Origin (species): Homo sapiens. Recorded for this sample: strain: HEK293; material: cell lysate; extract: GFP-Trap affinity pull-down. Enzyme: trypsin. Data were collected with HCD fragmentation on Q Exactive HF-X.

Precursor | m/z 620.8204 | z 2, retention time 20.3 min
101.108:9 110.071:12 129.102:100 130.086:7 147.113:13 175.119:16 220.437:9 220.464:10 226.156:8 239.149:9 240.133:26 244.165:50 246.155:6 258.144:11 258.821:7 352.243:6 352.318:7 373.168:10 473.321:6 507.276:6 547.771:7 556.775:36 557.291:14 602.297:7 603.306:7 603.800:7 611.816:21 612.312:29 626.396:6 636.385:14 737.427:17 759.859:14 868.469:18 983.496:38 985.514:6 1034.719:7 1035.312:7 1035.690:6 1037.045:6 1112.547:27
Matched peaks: 147.113 y1 +K, 473.321 y4 +AVR, 636.385 y5 +Y, 737.427 y6 +T, 868.469 y7 +M, 983.496 y8 +D, 1112.547 y9 +E, 556.775 y9++, 258.144 b2 +KE, 373.168 b3 +D, 547.771 b9++, 129.102 y1-H2O, 130.086 y1-NH3, 240.133 b2-H2O, 101.108 a1, 611.816 p-H2O++, 612.312 p-NH3++
Suggested sequence: KEDMTYAVRK
P(correct): 99%
Chemical formula: C53H89N15O17S | Monoisotopic mass: 1239.6282 Da | Error: -1.5 ppm | Matched intensity: 63% | Protein match: Serine/arginine-rich splicing factor 1 (SRSF1, Q07955) | Measured neutral mass: 1239.626 Da | Order taken from the database: A7-R9